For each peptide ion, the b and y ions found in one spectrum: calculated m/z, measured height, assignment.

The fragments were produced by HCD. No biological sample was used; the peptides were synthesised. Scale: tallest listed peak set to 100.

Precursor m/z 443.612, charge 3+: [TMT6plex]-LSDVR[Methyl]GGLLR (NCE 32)
- 175.119 (6) [y1],
- 343.254 (1) [b1],
- 392.761 (100) [y7++],
- 430.286 (2) [b2],
- 515.330 (6) [y5],
- 521.316 (4) [b8++],
- 545.313 (42) [b3],
- 577.858 (3) [b9++]

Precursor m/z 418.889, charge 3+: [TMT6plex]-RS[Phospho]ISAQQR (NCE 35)
- 175.119 (100) [y1],
- 193.639 (63) [b1++],
- 277.138 (85) [b2++],
- 303.178 (22) [y2],
- 377.197 (11) [b4++],
- 431.236 (40) [y3],
- 476.744 (14) [b6++],
- 502.273 (74) [y4],
- 589.305 (95) [y5],
- 702.389 (55) [y6]

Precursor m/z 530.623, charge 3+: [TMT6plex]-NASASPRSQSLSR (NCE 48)
- 175.119 (100) [y1],
- 262.151 (17) [y2],
- 344.213 (48) [b1],
- 375.235 (10) [y3],
- 415.250 (46) [b2],
- 457.256 (10) [b7++],
- 462.267 (20) [y4],
- 465.759 (5) [y8++],
- 502.282 (70) [b3],
- 509.275 (8) [y9++],
- 564.802 (6) [b9++],
- 573.319 (60) [b4],
- 590.326 (13) [y5],
- 660.351 (40) [b5],
- 677.358 (37) [y6],
- 757.404 (6) [b6],
- 1000.537 (6) [b8]

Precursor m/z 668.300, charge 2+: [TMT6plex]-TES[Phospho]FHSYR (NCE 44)
- 175.119 (100) [y1],
- 331.218 (30) [b1],
- 338.182 (24) [y2],
- 425.214 (25) [y3],
- 460.260 (32) [b2],
- 562.273 (17) [y4],
- 709.342 (14) [y5]

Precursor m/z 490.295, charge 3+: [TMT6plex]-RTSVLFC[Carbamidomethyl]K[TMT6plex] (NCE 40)
- 193.639 (7) [b1++],
- 244.163 (5) [b2++],
- 268.657 (6) [y2++],
- 287.679 (30) [b3++],
- 337.213 (16) [b4++],
- 342.191 (2) [y3++],
- 376.276 (65) [y1],
- 386.271 (8) [b1],
- 393.755 (23) [b5++],
- 467.290 (10) [b6++],
- 487.319 (3) [b2],
- 536.306 (100) [y2],
- 547.305 (4) [b7++],
- 574.351 (14) [b3],
- 673.419 (28) [b4],
- 683.375 (62) [y3],
- 786.503 (21) [b5],
- 796.459 (15) [y4],
- 895.527 (2) [y5],
- 933.572 (6) [b6],
- 982.559 (2) [y6],
- 1083.607 (2) [y7],
- 1093.603 (2) [b7]

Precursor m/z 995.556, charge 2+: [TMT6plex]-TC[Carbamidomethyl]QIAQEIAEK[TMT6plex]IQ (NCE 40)
- 331.218 (40) [b1],
- 491.249 (41) [b2],
- 617.418 (32) [y3],
- 619.307 (100) [b3],
- 732.391 (55) [b4],
- 746.461 (16) [y4],
- 803.428 (41) [b5],
- 817.498 (26) [y5],
- 865.979 (15) [b11++],
- 922.521 (4) [b12++],
- 930.582 (9) [y6],
- 931.487 (34) [b6],
- 1059.625 (7) [y7],
- 1060.529 (43) [b7],
- 1173.614 (18) [b8],
- 1187.683 (6) [y8],
- 1244.651 (12) [b9],
- 1258.720 (9) [y9],
- 1371.804 (2) [y10],
- 1373.693 (11) [b10]

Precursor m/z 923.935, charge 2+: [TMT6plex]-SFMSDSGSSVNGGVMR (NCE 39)
- 175.119 (54) [y1],
- 306.159 (8) [y2],
- 317.202 (62) [b1],
- 462.249 (4) [y4],
- 464.271 (55) [b2],
- 519.271 (15) [y5],
- 595.311 (26) [b3],
- 633.314 (11) [y6],
- 682.343 (17) [b4],
- 732.382 (10) [y7],
- 797.370 (57) [b5],
- 819.414 (8) [y8],
- 884.402 (11) [b6],
- 906.446 (7) [y9],
- 941.424 (13) [b7],
- 963.468 (11) [y10],
- 1028.456 (14) [b8],
- 1050.500 (100) [y11],
- 1115.488 (19) [b9],
- 1165.527 (14) [y12],
- 1252.559 (22) [y13],
- 1383.599 (14) [y14],
- 1442.642 (11) [b13],
- 1530.667 (9) [y15],
- 1672.751 (6) [b15]

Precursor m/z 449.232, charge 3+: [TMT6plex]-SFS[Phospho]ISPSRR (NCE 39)
- 166.114 (3) [y2++],
- 175.119 (100) [y1],
- 258.156 (55) [y4++],
- 301.672 (32) [y5++],
- 317.202 (46) [b1],
- 331.220 (3) [y2],
- 358.214 (17) [y6++],
- 418.252 (10) [y3],
- 464.271 (54) [b2],
- 515.305 (39) [y4],
- 602.337 (18) [y5]